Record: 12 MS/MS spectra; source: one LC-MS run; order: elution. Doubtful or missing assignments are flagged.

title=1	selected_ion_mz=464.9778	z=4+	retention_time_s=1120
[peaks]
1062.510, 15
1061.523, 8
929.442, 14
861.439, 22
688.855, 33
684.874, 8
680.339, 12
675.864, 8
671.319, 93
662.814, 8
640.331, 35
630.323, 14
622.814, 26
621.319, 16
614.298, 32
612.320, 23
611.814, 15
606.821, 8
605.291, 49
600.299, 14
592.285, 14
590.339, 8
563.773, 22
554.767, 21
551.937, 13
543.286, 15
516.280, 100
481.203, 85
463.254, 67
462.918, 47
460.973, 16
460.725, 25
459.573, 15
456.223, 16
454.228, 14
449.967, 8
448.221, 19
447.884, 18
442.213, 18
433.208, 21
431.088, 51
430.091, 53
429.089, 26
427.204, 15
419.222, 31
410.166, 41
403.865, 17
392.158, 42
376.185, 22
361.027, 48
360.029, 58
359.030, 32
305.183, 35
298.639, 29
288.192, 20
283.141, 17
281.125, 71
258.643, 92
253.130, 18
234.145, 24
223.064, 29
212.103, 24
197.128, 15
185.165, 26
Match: HE(+14.02)EAPGHRPTTNPNASK - probable, 85%
Fragment ions:
- 234.145: y2
- 305.183: y3
- 419.222: y4
- 516.280: y5
- 258.643: y5^2
- 630.323: y6
- 543.286: y10^2
- 611.814: y11^2
- 640.331: y12^2
- 688.855: y13^2
- 459.573: y13^3
- 281.125: b2
- 410.166: b3
- 481.203: b4
- 563.773: b10^2
- 376.185: b10^3
- 614.298: b11^2
- 671.319: b12^2
- 447.884: b12^3
- 612.320: y6-H2O
- 680.339: y13-NH3^2
- 392.158: b3-H2O
- 554.767: b10-H2O^2
- 605.291: b11-H2O^2
- 662.814: b12-NH3^2
- 253.130: a2
- 460.725: p-NH3^4
- 212.103: int NP
- 283.141: int PNA
- 448.221: b12^3+i
- 460.973: p-NH3^4+i

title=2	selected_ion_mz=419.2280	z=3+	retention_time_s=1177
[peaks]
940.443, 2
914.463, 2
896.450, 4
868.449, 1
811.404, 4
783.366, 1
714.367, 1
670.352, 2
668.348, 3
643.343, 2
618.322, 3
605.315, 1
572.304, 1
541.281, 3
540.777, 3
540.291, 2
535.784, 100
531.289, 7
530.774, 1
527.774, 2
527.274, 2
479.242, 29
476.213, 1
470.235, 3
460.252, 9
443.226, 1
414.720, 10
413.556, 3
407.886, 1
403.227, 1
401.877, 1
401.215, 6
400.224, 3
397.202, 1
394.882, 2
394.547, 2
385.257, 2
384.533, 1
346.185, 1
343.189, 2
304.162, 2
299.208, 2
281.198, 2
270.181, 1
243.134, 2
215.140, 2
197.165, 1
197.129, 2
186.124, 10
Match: GKLEE(+14.02)QRPER - probable, 90%
Fragment ions:
- 304.162: y2
- 401.215: y3
- 343.189: y5^2
- 414.720: y6^2
- 479.242: y7^2
- 535.784: y8^2
- 400.224: y9^3
- 186.124: b2
- 299.208: b3
- 541.281: b9^2
- 540.291: y4-NH3
- 668.348: y5-NH3
- 811.404: y6-NH3
- 940.443: y7-NH3
- 470.235: y7-H2O^2
- 527.274: y8-NH3^2
- 281.198: b3-H2O
- 413.556: p-NH3^3
- 215.140: int LE-CO
- 243.134: int LE
- 527.774: y8-NH3^2+i

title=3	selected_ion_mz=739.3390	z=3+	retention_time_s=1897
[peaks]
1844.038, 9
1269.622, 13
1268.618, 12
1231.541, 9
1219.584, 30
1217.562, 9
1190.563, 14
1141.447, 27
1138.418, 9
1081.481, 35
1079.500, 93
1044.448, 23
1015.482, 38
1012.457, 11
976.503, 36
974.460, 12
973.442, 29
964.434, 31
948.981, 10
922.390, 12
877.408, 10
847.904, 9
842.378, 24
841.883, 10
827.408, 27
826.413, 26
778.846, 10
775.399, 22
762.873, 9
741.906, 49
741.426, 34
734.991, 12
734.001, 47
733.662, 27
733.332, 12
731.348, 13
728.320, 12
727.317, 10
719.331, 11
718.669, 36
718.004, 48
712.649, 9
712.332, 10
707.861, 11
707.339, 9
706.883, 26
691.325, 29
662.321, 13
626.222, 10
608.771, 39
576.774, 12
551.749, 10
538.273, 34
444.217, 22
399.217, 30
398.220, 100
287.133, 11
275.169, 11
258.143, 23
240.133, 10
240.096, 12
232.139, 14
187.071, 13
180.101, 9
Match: KC(+57.02)M(+31.99)TTVSWDGDKLQC(+57.02)VQK - outside chance, 20% / KC(+57.02)MTTVSW(+31.99)DGDKLQC(+57.02)VQK - outside chance, 20%
Positional isomers that this scan does not fully resolve.
Fragment ions for the leading candidate:
- 275.169: y2
- 662.321: y5
- 775.399: y6
- 538.273: y9^2
- 1190.563: y10
- 964.434: y16^2
- 1044.448: y17^2
- 1141.447: b9
- 258.143: y2-NH3
- 733.332: p-H2O^3
- 733.662: p-NH3^3
- 734.001: p-NH3^3+i

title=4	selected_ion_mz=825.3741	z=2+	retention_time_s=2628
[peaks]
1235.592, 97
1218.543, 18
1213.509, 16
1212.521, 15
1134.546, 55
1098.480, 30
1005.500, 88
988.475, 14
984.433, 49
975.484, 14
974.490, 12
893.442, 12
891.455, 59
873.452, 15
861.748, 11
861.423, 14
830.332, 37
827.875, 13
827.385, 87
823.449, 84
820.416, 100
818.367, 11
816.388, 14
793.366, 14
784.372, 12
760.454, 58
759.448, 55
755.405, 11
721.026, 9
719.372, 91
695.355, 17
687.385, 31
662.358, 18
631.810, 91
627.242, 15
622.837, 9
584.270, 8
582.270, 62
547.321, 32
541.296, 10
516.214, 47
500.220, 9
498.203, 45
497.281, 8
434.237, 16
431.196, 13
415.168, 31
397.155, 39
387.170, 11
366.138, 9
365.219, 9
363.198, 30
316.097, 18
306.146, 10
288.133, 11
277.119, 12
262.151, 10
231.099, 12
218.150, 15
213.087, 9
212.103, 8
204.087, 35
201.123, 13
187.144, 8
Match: C(+39.99)ATVTENATGDLATSR - favoured, 70%
Fragment ions:
- 262.151: y2
- 363.198: y3
- 434.237: y4
- 547.321: y5
- 662.358: y6
- 719.372: y7
- 820.416: y8
- 891.455: y9
- 1005.500: y10
- 1134.546: y11
- 1235.592: y12
- 316.097: b3
- 415.168: b4
- 516.214: b5
- 830.332: b8
- 873.452: y9-H2O
- 988.475: y10-NH3
- 397.155: b4-H2O
- 498.203: b5-H2O
- 627.242: b6-H2O
- 387.170: a4
- 201.123: int TV
- 213.087: int TE-H2O
- 231.099: int TE

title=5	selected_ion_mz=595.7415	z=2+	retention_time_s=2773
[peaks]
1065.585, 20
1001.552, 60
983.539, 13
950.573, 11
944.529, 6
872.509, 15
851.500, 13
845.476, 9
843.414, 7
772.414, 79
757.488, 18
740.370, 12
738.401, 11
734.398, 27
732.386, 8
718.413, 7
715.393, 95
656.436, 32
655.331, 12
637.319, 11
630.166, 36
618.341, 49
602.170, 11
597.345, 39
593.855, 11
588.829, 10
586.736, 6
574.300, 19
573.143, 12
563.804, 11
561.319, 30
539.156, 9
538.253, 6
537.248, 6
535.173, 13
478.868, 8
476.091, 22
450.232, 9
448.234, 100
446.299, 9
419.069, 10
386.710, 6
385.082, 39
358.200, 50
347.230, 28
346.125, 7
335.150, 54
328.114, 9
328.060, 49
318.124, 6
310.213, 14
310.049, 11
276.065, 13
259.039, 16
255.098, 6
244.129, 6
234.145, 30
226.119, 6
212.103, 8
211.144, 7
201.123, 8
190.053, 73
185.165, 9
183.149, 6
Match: C(+39.99)DC(+57.02)GPGLLC(+57.02)R - favoured, 75%
Fragment ions:
- 335.150: y2
- 448.234: y3
- 561.319: y4
- 618.341: y5
- 715.393: y6
- 358.200: y6^2
- 772.414: y7
- 386.710: y7^2
- 259.039: b2
- 419.069: b3
- 476.091: b4
- 573.143: b5
- 630.166: b6
- 318.124: y2-NH3
- 602.170: a6
- 586.736: p-H2O^2
- 212.103: int GPG
- 276.065: int DC(+57.02)

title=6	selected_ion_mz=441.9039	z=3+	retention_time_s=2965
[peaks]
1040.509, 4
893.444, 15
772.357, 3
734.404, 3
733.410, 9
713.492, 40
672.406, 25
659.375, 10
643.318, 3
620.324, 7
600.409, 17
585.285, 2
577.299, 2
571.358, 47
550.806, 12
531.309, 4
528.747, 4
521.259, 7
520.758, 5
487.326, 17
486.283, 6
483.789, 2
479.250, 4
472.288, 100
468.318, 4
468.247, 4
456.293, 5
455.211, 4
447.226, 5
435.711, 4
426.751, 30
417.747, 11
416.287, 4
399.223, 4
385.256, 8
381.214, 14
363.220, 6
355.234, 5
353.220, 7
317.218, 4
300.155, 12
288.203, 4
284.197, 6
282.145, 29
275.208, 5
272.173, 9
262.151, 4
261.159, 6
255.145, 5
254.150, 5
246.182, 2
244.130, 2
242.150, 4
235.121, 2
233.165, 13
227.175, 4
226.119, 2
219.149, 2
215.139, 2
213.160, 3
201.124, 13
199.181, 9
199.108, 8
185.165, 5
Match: AVLFC(+57.02)LSE(+14.02)DKK - outside chance, 35% / AVLFC(+57.02)LSED(+14.02)KK - outside chance, 5%
Positional isomers that this scan does not fully resolve.
Fragment ions for the leading candidate:
- 275.208: y2
- 620.324: y5
- 733.410: y6
- 893.444: y7
- 447.226: y7^2
- 1040.509: y8
- 520.758: y8^2
- 577.299: y9^2
- 284.197: b3
- 521.259: y8^2+i

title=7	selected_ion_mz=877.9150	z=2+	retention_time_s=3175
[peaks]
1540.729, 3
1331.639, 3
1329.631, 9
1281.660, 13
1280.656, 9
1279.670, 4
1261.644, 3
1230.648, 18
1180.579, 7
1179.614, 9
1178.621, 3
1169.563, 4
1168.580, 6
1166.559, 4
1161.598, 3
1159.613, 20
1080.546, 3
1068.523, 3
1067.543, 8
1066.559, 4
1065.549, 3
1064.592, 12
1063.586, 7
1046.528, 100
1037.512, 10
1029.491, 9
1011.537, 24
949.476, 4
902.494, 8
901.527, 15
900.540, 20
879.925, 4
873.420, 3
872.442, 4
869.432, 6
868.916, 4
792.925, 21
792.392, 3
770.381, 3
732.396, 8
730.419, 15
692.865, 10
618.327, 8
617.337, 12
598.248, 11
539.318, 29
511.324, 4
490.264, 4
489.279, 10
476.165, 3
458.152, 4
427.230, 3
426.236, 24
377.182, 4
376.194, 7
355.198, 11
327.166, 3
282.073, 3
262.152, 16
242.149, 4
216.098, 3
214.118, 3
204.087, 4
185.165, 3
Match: NTDGSTDYGILQIN(+0.98)SR - outside chance, 25% / NTDGSTDYGILQ(+0.98)INSR - outside chance, 10%
Positional isomers that this scan does not fully resolve.
Fragment ions for the leading candidate:
- 262.152: y2
- 377.182: y3
- 490.264: y4
- 618.327: y5
- 901.527: y8
- 1064.592: y9
- 1179.614: y10
- 1280.656: y11
- 770.381: y14^2
- 216.098: b2
- 1161.598: y10-H2O
- 458.152: b5-NH3
- 868.916: p-H2O^2
- 1281.660: y11+i

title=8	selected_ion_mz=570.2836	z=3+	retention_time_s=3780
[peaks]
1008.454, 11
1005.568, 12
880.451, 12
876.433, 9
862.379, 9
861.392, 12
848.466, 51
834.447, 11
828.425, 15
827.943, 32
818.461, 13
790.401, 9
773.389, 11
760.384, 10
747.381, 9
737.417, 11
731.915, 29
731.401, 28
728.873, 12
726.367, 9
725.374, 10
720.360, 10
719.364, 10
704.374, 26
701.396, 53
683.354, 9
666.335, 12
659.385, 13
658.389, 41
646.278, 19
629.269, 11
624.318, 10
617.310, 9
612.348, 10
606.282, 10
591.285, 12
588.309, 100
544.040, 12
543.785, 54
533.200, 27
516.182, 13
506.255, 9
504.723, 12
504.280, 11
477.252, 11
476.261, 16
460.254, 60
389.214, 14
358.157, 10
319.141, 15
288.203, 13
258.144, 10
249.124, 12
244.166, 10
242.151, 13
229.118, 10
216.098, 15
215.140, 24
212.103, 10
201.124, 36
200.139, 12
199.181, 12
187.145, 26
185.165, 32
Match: QM(+15.99)EQISQFLQAAE(+14.02)R - probable, 85%
Fragment ions:
- 389.214: y3
- 460.254: y4
- 588.309: y5
- 701.396: y6
- 848.466: y7
- 533.200: b4
- 646.278: b5
- 861.392: b7
- 1008.454: b8
- 212.103: b2-CH4SO
- 516.182: b4-NH3
- 629.269: b5-NH3

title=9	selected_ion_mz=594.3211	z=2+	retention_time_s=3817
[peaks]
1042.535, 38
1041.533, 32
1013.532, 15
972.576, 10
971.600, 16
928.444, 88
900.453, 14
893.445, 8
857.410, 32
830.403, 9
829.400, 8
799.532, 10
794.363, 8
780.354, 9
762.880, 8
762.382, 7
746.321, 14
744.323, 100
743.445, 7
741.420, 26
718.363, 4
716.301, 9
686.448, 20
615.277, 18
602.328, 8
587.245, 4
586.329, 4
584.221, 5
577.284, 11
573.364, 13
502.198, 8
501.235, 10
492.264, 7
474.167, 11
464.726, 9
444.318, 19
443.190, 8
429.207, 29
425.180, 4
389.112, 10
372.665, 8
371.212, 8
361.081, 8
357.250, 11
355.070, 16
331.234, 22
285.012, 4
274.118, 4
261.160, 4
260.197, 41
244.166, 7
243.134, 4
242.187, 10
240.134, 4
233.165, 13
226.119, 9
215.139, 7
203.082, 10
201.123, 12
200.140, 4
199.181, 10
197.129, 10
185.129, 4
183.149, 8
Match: M(+15.99)SGD(-18.01)LLELALK - favoured, 65% / M(+15.99)S(-18.01)GDLLELALK - outside chance, 25%
Positional isomers that this scan does not fully resolve.
Fragment ions for the leading candidate:
- 260.197: y2
- 331.234: y3
- 444.318: y4
- 573.364: y5
- 686.448: y6
- 799.532: y7
- 389.112: b4
- 502.198: b5
- 615.277: b6
- 744.323: b7
- 857.410: b8
- 928.444: b9
- 1041.533: b10
- 242.187: y2-H2O
- 900.453: a9
- 1013.532: a10
- 185.129: int LA
- 215.139: int LE-CO
- 243.134: int LE
- 1042.535: b10+i

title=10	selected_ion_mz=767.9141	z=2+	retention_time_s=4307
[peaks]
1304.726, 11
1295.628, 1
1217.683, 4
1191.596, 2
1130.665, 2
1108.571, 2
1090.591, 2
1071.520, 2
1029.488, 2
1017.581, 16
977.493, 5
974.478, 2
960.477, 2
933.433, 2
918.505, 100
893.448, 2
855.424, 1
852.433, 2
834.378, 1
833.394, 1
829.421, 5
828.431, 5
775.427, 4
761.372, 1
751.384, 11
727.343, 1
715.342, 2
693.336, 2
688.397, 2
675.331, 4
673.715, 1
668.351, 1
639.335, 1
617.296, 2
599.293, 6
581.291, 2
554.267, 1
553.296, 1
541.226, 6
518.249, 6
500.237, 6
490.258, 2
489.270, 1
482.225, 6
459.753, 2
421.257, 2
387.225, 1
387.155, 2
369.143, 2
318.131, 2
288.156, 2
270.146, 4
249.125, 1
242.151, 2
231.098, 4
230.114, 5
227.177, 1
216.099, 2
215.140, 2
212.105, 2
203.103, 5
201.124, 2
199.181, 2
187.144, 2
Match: TQ(+0.98)SSLVPALTDFVR - favoured, 80%
Fragment ions:
- 421.257: y3
- 918.505: y8
- 459.753: y8^2
- 1017.581: y9
- 1130.665: y10
- 1217.683: y11
- 1304.726: y12
- 231.098: b2
- 318.131: b3
- 518.249: b5
- 387.155: b4-H2O
- 500.237: b5-H2O
- 203.103: a2
- 187.144: int LT-CO
- 201.124: int SL
- 215.140: int LT
- 270.146: int SSL-H2O
- 288.156: int SSL
- 387.225: int SSLV

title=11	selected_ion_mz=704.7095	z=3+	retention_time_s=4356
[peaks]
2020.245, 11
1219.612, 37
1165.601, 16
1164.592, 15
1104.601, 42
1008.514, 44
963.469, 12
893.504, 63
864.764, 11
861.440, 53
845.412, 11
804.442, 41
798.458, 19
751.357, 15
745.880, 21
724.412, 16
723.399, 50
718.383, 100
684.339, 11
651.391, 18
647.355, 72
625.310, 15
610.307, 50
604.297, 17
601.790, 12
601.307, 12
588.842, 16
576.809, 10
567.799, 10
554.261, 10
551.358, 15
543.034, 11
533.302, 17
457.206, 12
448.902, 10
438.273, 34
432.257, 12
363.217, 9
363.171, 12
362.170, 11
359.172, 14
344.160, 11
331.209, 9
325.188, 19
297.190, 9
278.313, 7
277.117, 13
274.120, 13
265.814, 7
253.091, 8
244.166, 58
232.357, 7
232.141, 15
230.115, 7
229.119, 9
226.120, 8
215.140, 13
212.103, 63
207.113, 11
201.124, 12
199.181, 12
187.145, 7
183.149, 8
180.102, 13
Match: PGGLLLGDVAPNFE(+14.02)ANTTVGR - probable, 90%
Fragment ions:
- 232.141: y2
- 331.209: y3
- 432.257: y4
- 533.302: y5
- 647.355: y6
- 718.383: y7
- 861.440: y8
- 1008.514: y9
- 1219.612: y11
- 610.307: y11^2
- 212.103: b3
- 325.188: b4
- 438.273: b5
- 551.358: b6
- 723.399: b8
- 893.504: b10
- 1104.601: b12
- 601.307: y11-H2O^2
- 601.790: y11-NH3^2
- 201.124: int TV
- 344.160: int FE(+14.02)A-H2O
- 359.172: int PNF
- 362.170: int FE(+14.02)A

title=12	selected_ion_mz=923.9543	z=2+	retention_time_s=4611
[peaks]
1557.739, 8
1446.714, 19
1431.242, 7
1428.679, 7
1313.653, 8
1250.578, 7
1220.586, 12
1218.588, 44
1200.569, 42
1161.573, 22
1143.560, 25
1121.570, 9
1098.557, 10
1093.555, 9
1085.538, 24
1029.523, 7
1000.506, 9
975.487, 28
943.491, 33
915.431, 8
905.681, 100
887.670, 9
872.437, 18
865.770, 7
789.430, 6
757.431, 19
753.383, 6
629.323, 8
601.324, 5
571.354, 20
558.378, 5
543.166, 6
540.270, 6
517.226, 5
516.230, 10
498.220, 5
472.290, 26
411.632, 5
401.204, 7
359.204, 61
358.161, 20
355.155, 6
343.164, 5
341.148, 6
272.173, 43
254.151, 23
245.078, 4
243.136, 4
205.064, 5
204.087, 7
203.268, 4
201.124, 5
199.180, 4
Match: ASLEDLGW(+31.99)ADWVLSPR - uncertain, 45% / ASLEDLGWADW(+31.99)VLSPR - uncertain, 40%
Positional isomers that this scan does not fully resolve.
Fragment ions for the leading candidate:
- 272.173: y2
- 359.204: y3
- 472.290: y4
- 571.354: y5
- 757.431: y6
- 943.491: y8
- 1161.573: y9
- 1218.588: y10
- 1446.714: y12
- 401.204: b4
- 516.230: b5
- 629.323: b6
- 1143.560: y9-H2O
- 1200.569: y10-H2O
- 1313.653: y11-H2O
- 1428.679: y12-H2O
- 254.151: b3-H2O
- 498.220: b5-H2O
- 1557.739: b14-H2O
- 601.324: a6
- 915.431: p-NH3^2
- 201.124: int SL
- 243.136: int LE
- 245.078: int ED
- 358.161: int LED

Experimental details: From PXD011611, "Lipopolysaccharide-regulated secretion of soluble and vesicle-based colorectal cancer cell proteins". The sample is from Homo sapiens. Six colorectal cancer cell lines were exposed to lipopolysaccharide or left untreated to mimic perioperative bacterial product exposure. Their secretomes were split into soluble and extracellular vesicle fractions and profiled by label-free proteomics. Sample conditions: health: colorectal cancer. Digested with trypsin. MS instrument: Q Exactive | fragmentation: HCD.